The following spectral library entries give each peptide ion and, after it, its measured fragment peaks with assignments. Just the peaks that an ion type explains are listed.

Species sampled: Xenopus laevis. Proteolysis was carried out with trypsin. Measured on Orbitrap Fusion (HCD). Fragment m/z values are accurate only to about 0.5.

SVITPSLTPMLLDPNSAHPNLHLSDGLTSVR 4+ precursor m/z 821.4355
958.2: I = 100 (y18^2)
1242.8: I = 67 (y23^2)
187.1: I = 39 (b2)
1015.7: I = 28 (y19^2)
159.0: I = 27 (a2)
1128.7: I = 23 (y21^2)
639.2: I = 22 (y18^3)
272.2: I = 22 (a3)
300.1: I = 22 (b3)
1072.2: I = 21 (y20^2)
401.2: I = 20 (b4)
1408.7: I = 19 (y13)
1409.7: I = 17 (y13+i)
834.4: I = 16 (y8)
632.4: I = 14 (y6)
961.8: I = 12 (y27^3)
862.7: I = 11 (y24^3)
698.4: I = 8 (b7)
1194.1: I = 7 (y22^2)
633.3: I = 7 (y6+i)
627.3: I = 6 (b12^2)
1293.4: I = 6 (y24^2)
1393.3: I = 3 (y26^2)
1442.2: I = 2 (y27^2)
1703.9: I = 2 (y16)
Confidence: firm, 99%

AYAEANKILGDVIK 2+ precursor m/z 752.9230
235.1: I = 100 (b2)
147.1: I = 98 (y1)
636.1: I = 91 (y12^2)
207.1: I = 89 (a2)
129.2: I = 86 (y1-H2O)
136.1: I = 68 (imm(Y))
1270.6: I = 48 (y12)
1070.6: I = 48 (y10)
757.5: I = 48 (y7)
644.3: I = 47 (y6)
999.6: I = 45 (y9)
885.4: I = 44 (y8)
260.2: I = 41 (y2)
717.5: I = 38 (y13^2)
1146.6: I = 35 (b11)
744.1: I = 34 (parent-H2O^2)
359.2: I = 34 (y3)
531.3: I = 33 (y5)
1271.8: I = 32 (y12+i)
1000.6: I = 32 (y9+i)
306.1: I = 32 (b3)
600.5: I = 26 (y11^2)
861.4: I = 25 (b8)
1245.6: I = 25 (b12)
1071.6: I = 25 (y10+i)
1246.7: I = 25 (b12+i)
1147.6: I = 23 (b11+i)
242.2: I = 23 (y2-H2O)
1199.7: I = 22 (y11)
435.2: I = 20 (b4)
974.4: I = 18 (b9)
844.4: I = 16 (b8-NH3)
407.3: I = 14 (a4)
1358.7: I = 9 (b13)
1341.7: I = 8 (b13-NH3)
1416.6: I = 4 (y13-NH3)
Confidence: firm, 99%

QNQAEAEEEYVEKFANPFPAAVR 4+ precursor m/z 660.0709
513.3: I = 100 (y5)
514.3: I = 37 (y5+i)
136.0: I = 15 (imm(Y))
257.3: I = 12 (y5^2)
757.4: I = 12 (y7)
175.1: I = 11 (y1)
354.1: I = 10 (b3-NH3)
642.2: I = 8 (b6)
941.3: I = 8 (b16^2)
243.1: I = 8 (b2)
425.1: I = 6 (b4-NH3)
416.2: I = 6 (y4)
771.3: I = 6 (b7)
1012.5: I = 5 (b9-NH3)
371.2: I = 4 (b3)
1029.4: I = 4 (b9)
934.5: I = 4 (y16^2)
345.2: I = 4 (y3)
328.1: I = 3 (y3-NH3)
1030.5: I = 3 (b9+i)
1174.4: I = 3 (b10-H2O)
1089.6: I = 2 (y10)
1420.6: I = 2 (b12)
1192.5: I = 2 (b10)
Confidence: firm, 99%

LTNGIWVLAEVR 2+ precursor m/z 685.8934
872.4: I = 100 (y7)
873.4: I = 62 (y7+i)
587.3: I = 25 (y5)
386.1: I = 23 (b4)
187.1: I = 20 (a2)
1156.6: I = 19 (y10)
215.1: I = 16 (b2)
474.2: I = 15 (y4)
257.1: I = 13 (y2-NH3)
274.1: I = 13 (y2)
1042.5: I = 13 (y9)
471.3: I = 12 (a5)
175.1: I = 11 (y1)
985.5: I = 10 (y8)
197.1: I = 10 (b2-H2O)
403.1: I = 8 (y3)
588.3: I = 8 (y5+i)
986.6: I = 7 (y8+i)
358.1: I = 7 (a4)
368.2: I = 6 (b4-H2O)
481.2: I = 6 (b5-H2O)
784.3: I = 4 (b7)
1257.6: I = 3 (y11)
1258.8: I = 3 (y11+i)
Confidence: firm, 99%

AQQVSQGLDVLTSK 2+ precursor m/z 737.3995
1047.5: I = 100 (y10)
200.0: I = 87 (b2)
328.1: I = 69 (b3)
1048.5: I = 66 (y10+i)
832.4: I = 45 (y8)
1146.6: I = 37 (y11)
335.1: I = 33 (y3)
183.1: I = 32 (b2-NH3)
448.3: I = 32 (y4)
833.4: I = 27 (y8+i)
629.0: I = 24 (y12-H2O^2)
427.2: I = 23 (b4)
1274.7: I = 23 (y12)
234.1: I = 23 (y2)
147.1: I = 21 (y1)
129.1: I = 20 (y1-H2O)
1275.7: I = 18 (y12+i)
662.4: I = 17 (y6)
547.4: I = 17 (y5)
943.5: I = 15 (y9-NH3)
1257.7: I = 14 (y12-NH3)
311.1: I = 14 (b3-NH3)
960.6: I = 13 (y9)
1029.5: I = 10 (y10-H2O)
625.3: I = 10 (b6-NH3)
514.3: I = 9 (b5)
944.6: I = 8 (y9-NH3+i)
410.1: I = 8 (b4-NH3)
812.5: I = 8 (b8)
775.3: I = 7 (y7)
663.4: I = 7 (y6+i)
961.6: I = 6 (y9+i)
624.2: I = 6 (b6-H2O)
1240.6: I = 5 (b12)
1128.5: I = 3 (y11-H2O)
Confidence: firm, 99%

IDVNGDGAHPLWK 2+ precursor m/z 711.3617
543.2: I = 100 (y4)
229.1: I = 96 (b2)
201.2: I = 65 (a2)
1094.5: I = 57 (y10)
980.4: I = 54 (y9)
129.1: I = 53 (y1-H2O)
808.4: I = 50 (y7)
333.1: I = 48 (y2)
548.0: I = 35 (y10^2)
147.1: I = 35 (y1)
1095.6: I = 33 (y10+i)
981.4: I = 30 (y9+i)
544.3: I = 29 (y4+i)
1193.6: I = 26 (y11)
597.3: I = 20 (y11^2 or b6-NH3)
851.3: I = 18 (a9)
809.4: I = 16 (y7+i)
680.4: I = 16 (y5)
1194.6: I = 14 (y11+i)
861.3: I = 14 (b9-H2O)
446.2: I = 13 (y3)
751.5: I = 13 (y6)
159.1: I = 12 (imm(W))
1308.6: I = 11 (y12)
316.2: I = 11 (y2-NH3)
328.2: I = 11 (b3)
923.5: I = 11 (y8)
440.2: I = 10 (b9^2)
1309.5: I = 6 (y12+i)
1176.6: I = 6 (y11-NH3)
1275.7: I = 6 (b12)
1291.7: I = 5 (y12-NH3)
1292.7: I = 4 (y12-NH3+i)
Confidence: firm, 99%